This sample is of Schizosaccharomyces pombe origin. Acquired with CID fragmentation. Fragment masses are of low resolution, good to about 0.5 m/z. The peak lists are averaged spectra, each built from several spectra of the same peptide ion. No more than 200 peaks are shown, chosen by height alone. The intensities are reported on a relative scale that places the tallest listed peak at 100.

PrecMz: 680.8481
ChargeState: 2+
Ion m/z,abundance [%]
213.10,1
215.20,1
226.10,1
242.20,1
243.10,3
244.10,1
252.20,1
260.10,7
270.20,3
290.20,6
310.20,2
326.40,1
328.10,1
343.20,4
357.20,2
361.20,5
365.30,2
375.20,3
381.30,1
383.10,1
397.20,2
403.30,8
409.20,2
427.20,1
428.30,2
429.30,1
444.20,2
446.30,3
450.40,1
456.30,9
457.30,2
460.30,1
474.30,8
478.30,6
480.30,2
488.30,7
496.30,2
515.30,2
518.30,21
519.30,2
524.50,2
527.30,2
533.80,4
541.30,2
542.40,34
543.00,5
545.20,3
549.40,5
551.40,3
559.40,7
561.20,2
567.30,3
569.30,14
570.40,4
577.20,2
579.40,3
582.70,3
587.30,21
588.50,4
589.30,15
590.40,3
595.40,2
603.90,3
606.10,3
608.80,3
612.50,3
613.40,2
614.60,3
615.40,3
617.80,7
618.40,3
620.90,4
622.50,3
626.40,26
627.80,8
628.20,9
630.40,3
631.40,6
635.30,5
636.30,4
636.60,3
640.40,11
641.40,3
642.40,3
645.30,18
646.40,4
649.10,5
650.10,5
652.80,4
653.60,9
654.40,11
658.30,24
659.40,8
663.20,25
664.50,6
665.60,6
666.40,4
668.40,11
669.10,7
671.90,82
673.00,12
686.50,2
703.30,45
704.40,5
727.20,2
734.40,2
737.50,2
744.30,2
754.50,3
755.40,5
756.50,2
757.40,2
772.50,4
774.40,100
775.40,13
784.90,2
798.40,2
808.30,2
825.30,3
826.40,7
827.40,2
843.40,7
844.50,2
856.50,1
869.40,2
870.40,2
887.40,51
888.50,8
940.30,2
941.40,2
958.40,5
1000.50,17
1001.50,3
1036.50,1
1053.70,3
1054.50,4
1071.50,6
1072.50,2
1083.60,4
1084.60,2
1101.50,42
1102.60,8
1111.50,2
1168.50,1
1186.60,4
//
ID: VC(cam)TLIANADIDR, probability 99%
Mods: carbamidomethylation on C2; Elemental formula: C56H97N17O20S; Monoisotopic mass: 1359.6816 Da; Share of listed intensity explained: 63%; Backbone bonds with an ion: 10 of 11; Taxon: Schizosaccharomyces pombe; Order not fixed by the main ion series: V1-C2
Fragment matches: 260.10: b2 | 290.20: y2 | 361.20: b3 | 403.30: y3 | 446.30: a4 | 456.30: b4-H2O | 457.30: b4-H2O isotope | 474.30: b4 | 518.30: y4 | 519.30: y4 isotope | 542.40: y10-H2O(2+) | 559.40: a5 | 569.30: b5-H2O | 570.40: b5-H2O isotope | 587.30: b5 | 589.30: y5 | 590.40: y5 isotope | 640.40: b6-H2O | 641.40: b6-H2O isotope | 658.30: b6 | 659.40: b6 isotope | 671.90: p-H2O(2+) | 703.30: y6 | 704.40: y6 isotope | 755.40: b7-NH3 | 756.50: b7-NH3 isotope | 774.40: y7 | 775.40: y7 isotope | 826.40: b8-NH3 | 827.40: b8-NH3 isotope | 843.40: b8 | 844.50: b8 isotope | 870.40: y8-NH3 | 887.40: y8 | 888.50: y8 isotope | 941.40: b9-NH3 | 958.40: b9 | 1000.50: y9 | 1001.50: y9 isotope | 1054.50: b10-NH3 | 1071.50: b10 | 1072.50: b10 isotope | 1083.60: y10-H2O | 1101.50: y10 | 1102.60: y10 isotope | 1186.60: b11